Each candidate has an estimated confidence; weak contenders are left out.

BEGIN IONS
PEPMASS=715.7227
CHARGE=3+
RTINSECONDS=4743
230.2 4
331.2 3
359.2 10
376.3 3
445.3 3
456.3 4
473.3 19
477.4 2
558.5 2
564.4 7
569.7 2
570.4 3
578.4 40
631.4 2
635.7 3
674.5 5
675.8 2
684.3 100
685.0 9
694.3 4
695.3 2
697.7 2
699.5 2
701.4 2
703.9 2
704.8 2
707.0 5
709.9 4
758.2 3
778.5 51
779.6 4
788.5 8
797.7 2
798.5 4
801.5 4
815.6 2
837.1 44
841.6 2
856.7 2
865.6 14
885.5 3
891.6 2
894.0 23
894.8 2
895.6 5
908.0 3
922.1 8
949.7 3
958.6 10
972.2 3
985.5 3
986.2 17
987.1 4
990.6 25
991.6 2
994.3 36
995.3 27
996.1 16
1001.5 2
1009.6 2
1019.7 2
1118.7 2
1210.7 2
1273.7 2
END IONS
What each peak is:
y5	631.4
y6	778.5
y8	990.6
y9^2	674.5
y11^2	788.5
y12^2	837.1
y13^2	894.0
b1	359.2
b2	473.3
b3	570.4
b5	798.5
b6^2	578.4
b8^2	684.3
b9^2	758.2
b10^2	801.5
b11^2	865.6
b12^2	922.1
b13^2	986.2
b2-NH3	456.3
a1	331.2
a2	445.3
parent-H2O^3	709.9
y6 13C	779.6
y8 13C	991.6
Proposed peptides: {"(tmt)-ENPPMK(tmt)PDFSQLQR": "99%"}
Formula: C89[13C]8H155N23[15N]2O27S; Error: +0.4 ppm; Explained intensity: 67%; Cleavages seen: 11 of 13; Taxon: Homo sapiens; Precursor neutral mass: 2144.146 Da; Residues whose order the peaks leave open: P4-M5, P7-D8

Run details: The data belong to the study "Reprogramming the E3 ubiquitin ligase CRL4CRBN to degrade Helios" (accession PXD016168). Species of origin: Homo sapiens. Sample conditions: run type: fraction series; strain: Jurkat; material: cells; health: T-cell acute lymphoblastic leukemia cell line; time: 4 hours; tmt channels: vehicle (DMSO) x3, ALV1 1 µM, ALV2 1 µM; fraction: 17. Proteolytic enzyme: trypsin. Spectra were acquired by CID fragmentation; the instrument was Orbitrap Fusion Lumos. Expect fragment mass errors of up to 0.5 m/z.